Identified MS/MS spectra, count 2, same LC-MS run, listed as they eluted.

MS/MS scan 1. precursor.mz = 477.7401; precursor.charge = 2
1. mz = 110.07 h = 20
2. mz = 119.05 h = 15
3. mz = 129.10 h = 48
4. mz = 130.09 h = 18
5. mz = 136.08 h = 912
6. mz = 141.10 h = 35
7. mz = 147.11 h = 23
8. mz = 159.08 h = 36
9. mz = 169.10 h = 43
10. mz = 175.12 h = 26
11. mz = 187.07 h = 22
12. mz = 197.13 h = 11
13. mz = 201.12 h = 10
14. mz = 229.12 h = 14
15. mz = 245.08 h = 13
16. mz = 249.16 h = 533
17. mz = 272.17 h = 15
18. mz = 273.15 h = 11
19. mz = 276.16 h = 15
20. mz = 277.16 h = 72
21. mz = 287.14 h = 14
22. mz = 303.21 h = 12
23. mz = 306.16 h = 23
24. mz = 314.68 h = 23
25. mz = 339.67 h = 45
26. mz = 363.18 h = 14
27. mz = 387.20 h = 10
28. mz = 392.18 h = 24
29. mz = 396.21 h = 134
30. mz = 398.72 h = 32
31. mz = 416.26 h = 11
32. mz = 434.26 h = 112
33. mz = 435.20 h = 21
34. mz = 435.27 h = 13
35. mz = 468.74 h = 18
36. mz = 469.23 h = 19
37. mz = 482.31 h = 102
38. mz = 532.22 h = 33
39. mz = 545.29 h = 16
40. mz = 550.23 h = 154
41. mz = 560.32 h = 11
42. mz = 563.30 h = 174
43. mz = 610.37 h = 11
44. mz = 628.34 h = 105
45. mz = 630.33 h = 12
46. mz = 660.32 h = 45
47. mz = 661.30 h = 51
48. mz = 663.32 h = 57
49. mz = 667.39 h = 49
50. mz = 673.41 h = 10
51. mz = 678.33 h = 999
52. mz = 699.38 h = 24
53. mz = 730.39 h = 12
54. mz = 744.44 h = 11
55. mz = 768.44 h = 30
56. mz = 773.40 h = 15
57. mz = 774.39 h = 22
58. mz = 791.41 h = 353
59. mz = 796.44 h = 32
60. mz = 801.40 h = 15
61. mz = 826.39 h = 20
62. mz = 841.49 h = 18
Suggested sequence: YLDEMRK
Confidence: very high
Other contenders: none in contention
Calculated mass: 953.4641 Da | Explained intensity: 77% | From protein: Fe-S oxidoreductase (SAMN02745219_00879, A0A1M6DAP5) | Specificity: one end was not made by the enzyme
Matched peaks:
  129.10 y1-H2O
  130.09 y1-NH3
  136.08 imm. Y
  147.11 y1
  201.12 LD-CO internal
  229.12 LD internal
  245.08 DE internal
  249.16 a2
  273.15 y4-H2O^2+
  277.16 b2
  303.21 y2
  339.67 y5^2+
  387.20 y6-H2O^2+
  392.18 b3
  396.21 y6^2+
  434.26 y3
  468.74 precursor-H2O^2+
  469.23 precursor-NH3^2+
  545.29 y4-H2O
  563.30 y4
  660.32 y5-H2O
  661.30 y5-NH3
  678.33 y5
  773.40 y6-H2O
  774.39 y6-NH3
  791.41 y6

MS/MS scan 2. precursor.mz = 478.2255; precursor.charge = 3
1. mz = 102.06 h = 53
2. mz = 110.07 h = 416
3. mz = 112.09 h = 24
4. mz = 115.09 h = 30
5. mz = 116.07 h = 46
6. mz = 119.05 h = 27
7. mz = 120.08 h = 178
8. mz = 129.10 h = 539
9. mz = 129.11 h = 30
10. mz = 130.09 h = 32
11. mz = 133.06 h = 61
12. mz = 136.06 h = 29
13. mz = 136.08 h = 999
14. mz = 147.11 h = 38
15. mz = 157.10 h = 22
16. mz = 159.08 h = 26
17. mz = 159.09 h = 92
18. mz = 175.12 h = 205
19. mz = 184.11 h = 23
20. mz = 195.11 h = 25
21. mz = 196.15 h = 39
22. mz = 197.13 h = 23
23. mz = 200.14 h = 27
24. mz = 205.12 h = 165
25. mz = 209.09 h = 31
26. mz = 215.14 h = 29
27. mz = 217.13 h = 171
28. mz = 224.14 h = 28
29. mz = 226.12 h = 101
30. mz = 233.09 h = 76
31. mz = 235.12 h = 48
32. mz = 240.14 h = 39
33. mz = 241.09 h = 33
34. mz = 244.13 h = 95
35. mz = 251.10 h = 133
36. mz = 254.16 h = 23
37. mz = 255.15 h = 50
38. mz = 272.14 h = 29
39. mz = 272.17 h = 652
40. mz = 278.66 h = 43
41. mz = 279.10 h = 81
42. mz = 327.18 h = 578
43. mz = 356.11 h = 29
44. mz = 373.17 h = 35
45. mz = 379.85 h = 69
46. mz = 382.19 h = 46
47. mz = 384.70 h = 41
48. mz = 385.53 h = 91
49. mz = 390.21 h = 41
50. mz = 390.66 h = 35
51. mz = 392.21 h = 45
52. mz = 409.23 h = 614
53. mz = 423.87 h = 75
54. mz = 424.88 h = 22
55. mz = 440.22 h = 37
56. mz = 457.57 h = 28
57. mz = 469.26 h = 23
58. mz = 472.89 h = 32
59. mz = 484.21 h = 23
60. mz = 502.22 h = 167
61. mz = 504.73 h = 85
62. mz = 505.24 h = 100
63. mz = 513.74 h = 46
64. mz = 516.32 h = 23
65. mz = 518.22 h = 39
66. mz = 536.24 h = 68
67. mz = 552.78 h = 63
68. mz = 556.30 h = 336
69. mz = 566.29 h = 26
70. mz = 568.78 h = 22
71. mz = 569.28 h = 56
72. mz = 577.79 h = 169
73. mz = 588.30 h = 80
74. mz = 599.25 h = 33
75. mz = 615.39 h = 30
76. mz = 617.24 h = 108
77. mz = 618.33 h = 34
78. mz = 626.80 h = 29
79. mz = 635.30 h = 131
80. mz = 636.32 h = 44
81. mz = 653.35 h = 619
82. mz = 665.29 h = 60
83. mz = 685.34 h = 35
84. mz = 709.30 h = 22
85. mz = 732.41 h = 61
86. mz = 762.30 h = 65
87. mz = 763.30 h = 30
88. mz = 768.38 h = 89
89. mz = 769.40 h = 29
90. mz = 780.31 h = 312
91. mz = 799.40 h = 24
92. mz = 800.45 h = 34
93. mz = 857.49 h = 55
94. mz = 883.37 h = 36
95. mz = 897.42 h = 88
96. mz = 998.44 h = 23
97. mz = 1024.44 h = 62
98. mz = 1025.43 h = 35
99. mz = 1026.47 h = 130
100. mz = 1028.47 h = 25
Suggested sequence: YDKEEDPFHPR
Confidence: very high
Other contenders: none in contention
Calculated mass: 1431.6419 Da | Explained intensity: 72% | From protein: Heterodisulfide reductase (GFC01_12475, A0A6N7ISK2) | Specificity: one end was not made by the enzyme
Matched peaks:
  102.06 imm. E
  110.07 imm. H
  112.09 imm. R-NH3
  120.08 imm. F
  129.11 imm. R
  136.08 imm. Y
  175.12 y1
  205.12 y3^2+
  235.12 HP internal
  244.13 DK internal
  251.10 a2
  254.16 y2-H2O
  255.15 y2-NH3
  272.17 y2
  278.66 y4^2+
  279.10 b2
  327.18 y5^2+
  373.17 DKE internal
  382.19 PFH internal
  384.70 y6^2+
  385.53 y9^3+
  390.66 b6^2+
  409.23 y3
  423.87 y10^3+
  440.22 y7-H2O^2+
  502.22 DKEE internal
  504.73 y8-H2O^2+
  505.24 y8-H2O^2+ M+1
  513.74 y8^2+
  518.22 b4-H2O
  536.24 b4
  556.30 y4
  568.78 y9-H2O^2+
  569.28 y9-NH3^2+
  577.79 y9^2+
  635.30 y10^2+
  653.35 y5
  665.29 b5
  762.30 b6-H2O
  768.38 y6
  780.31 b6
  897.42 y7
  1024.44 b8
  1026.47 y8

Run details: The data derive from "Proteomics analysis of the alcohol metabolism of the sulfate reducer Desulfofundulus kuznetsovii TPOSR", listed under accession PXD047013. Sample species: Desulfofundulus sp. TPOSR. Conditions of this sample: strain: TPOSR (DSM 110707); genome: GCF_011393055.1; material: cells; treatment: methanol (20 mM) as electron donor; time: mid-exponential phase. Digested with trypsin. Note that the data were acquired on Orbitrap Exploris 480 with HCD fragmentation.